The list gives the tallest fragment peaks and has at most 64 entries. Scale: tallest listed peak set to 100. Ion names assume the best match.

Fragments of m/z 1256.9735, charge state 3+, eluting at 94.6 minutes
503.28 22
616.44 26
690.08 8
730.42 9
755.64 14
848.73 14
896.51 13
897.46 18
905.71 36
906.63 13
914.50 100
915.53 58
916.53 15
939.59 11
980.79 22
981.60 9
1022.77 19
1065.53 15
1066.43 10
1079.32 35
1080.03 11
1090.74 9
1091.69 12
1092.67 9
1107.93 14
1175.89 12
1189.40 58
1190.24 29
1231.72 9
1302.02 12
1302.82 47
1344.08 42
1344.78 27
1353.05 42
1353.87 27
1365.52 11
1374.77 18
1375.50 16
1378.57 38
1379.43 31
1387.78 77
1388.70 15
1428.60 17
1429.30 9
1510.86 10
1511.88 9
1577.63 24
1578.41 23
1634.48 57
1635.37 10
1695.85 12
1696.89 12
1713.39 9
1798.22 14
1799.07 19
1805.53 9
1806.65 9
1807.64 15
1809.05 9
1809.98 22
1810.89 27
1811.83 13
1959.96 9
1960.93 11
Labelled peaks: 914.50 [y9], 1189.40 [b14^2], 915.53 [y9 13C], 1344.08 [b17-H2O^2 or b17-NH3^2], 1353.05 [b17^2], 1378.57 [b6], 905.71 [b9^2], 1079.32 [b12^2], 1379.43 [b6 13C], 1810.89 [b9 13C], 616.44 [y6], 1577.63 [b21^2], 980.79 [y18^2], 1809.98 [b9], 503.28 [y5], 1022.77 [b11^2], 897.46 [y9-NH3], 1428.60 [b18^2], 1065.53 [y10], 848.73 [b8^2], 1107.93 [b13^2], 1798.22 [b26^2], 755.64 [b7^2], 1696.89 [b8 13C], 1695.85 [b8], 1302.02 [b16^2], 1960.93 [y18 13C], 939.59 [b3], 1066.43 [y10 13C], 1231.72 [b5], 730.42 [y7], 1959.96 [y18], 690.08 [b6^2]
First choice: (tmtpro)-SK(tmtpro)DYEFMWNPHLGYILTC(triox)PSNLGTGLR (0.90)
PTMs: a TMTpro tag on the N-terminus, a TMTpro tag on K2 and trioxidation on C18; Precursor error: +1.3 ppm; Cleavages seen: 17 of 26; From protein: Creatine kinase B-type (CKB, P12277); Location: 266-292; Neutral mass: 3767.899 Da; Residues whose order the peaks leave open: S1-D3, Y4-E5, P10-H11, P19-S20, G23-L26

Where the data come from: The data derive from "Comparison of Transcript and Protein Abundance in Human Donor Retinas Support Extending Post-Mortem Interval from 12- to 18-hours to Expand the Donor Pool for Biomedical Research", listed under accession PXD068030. Organism of origin: Homo sapiens. enzyme=trypsin. Spectra from Orbitrap Eclipse, fragmentation method CID. MS2 resolution: low (0.5 m/z tolerance).